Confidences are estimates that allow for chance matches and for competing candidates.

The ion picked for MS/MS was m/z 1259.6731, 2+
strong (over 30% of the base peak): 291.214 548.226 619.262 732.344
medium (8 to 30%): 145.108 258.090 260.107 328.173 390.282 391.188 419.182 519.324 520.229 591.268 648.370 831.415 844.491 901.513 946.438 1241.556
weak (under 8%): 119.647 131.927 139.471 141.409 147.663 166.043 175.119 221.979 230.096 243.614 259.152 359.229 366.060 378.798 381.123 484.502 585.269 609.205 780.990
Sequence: [iTRAQ4plex]-GGC[Carbamidomethyl]EAIVDTGTSLLVGPVEEVK[iTRAQ4plex] [almost certain]
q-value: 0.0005
Precursor neutral mass: 2517.332 Da
Order not shown by the fragments: G1-G2, T9-V15, P17-V18
Explained peaks: 145.108 -> tag ion, 259.152 -> b2, 291.214 -> y1, 390.282 -> y2, 391.188 -> a3, 419.182 -> b3, 519.324 -> y3, 520.229 -> a4, 548.226 -> b4, 591.268 -> a5, 619.262 -> b5, 648.370 -> y4, 732.344 -> b6, 831.415 -> b7, 844.491 -> y6, 901.513 -> y7, 946.438 -> b8

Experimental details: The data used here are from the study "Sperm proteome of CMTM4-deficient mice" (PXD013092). Sample organism: Mus musculus. Experimental condition: material: sperm; itraq mix: Cmtm4 knockout and wild type. Enzymatic digestion was performed using trypsin. Acquired on Q Exactive.